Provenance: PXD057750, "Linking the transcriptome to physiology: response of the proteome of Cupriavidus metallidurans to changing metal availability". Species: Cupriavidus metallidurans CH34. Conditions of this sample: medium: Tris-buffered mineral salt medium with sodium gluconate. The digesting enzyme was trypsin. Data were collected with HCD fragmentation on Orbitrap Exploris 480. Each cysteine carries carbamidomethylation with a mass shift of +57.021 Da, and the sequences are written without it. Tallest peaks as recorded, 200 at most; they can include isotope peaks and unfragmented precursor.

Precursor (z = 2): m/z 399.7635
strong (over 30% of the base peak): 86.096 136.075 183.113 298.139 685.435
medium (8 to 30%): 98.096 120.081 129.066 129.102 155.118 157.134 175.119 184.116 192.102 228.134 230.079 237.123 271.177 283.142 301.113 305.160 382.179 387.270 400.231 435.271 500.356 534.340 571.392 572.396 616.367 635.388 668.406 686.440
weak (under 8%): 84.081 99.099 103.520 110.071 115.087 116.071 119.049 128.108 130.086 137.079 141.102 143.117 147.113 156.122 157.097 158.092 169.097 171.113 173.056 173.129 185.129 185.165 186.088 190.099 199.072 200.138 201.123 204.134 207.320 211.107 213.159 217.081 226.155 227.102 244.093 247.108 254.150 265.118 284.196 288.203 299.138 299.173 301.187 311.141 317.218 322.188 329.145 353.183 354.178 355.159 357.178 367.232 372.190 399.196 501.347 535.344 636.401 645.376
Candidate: INALVLR (near certain, 99%)
PTMs: none; Calculated monoisotopic mass: 797.5123 Da; Intensity explained: 32%; Backbone bonds with an ion: 6 of 6; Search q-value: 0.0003; Protein's organism: Cupriavidus metallidurans; Stretches of unproven order: none
Interpreted peaks: imm. L/I = 86.10, y1-NH3 = 158.09, y1 = 175.12, a2 = 200.14, b2-NH3 = 211.11, b2 = 228.13, a3 = 271.18, internal ALV = 284.20, y2 = 288.20, b3 = 299.17, y3 = 387.27, y4 = 500.36, y5 = 571.39, y5 13C = 572.40, y6-NH3 = 668.41, y6 = 685.44, y6 13C = 686.44